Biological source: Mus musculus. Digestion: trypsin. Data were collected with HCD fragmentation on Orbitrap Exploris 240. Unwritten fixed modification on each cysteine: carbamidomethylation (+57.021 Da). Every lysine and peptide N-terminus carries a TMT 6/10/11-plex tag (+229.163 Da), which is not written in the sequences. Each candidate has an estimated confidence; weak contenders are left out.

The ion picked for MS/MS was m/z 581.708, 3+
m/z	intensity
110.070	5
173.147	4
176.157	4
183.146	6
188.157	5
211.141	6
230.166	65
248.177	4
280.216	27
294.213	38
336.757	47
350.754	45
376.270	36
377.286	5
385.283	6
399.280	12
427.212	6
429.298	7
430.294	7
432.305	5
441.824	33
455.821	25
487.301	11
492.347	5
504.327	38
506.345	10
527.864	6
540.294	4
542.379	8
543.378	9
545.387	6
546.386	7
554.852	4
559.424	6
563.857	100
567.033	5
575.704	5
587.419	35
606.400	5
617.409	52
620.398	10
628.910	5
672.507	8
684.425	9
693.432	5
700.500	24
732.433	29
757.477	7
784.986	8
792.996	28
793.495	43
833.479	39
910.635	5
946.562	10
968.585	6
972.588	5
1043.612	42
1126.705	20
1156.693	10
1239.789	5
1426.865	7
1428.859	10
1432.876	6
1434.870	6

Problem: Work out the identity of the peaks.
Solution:
563.857: b6++
230.166: whole tag
617.409: y3
350.754: b2++
1043.612: y7
833.479: y5
294.213: b1++
504.327: y2
376.270: y1
587.419: b1
732.433: y4
455.821: b4++
700.500: b2
1126.705: b6
399.280: b3++
487.301: y2-NH3
1156.693: y8
506.345: b5++
946.562: y6
620.398: b7++
684.425: b8++
672.507: a2
427.212: PLTD internal
211.141: LP internal
559.424: a1
183.146: LP-CO internal
910.635: b4
575.704: prec-H2O+++
1239.789: b7
540.294: PLTDL internal
554.852: b6-H2O++

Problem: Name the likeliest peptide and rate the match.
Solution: KLPLTDLQK
Certainty: 0.99

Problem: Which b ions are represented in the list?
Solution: b1, b2, b3, b4, b5, b6, b7 and b8.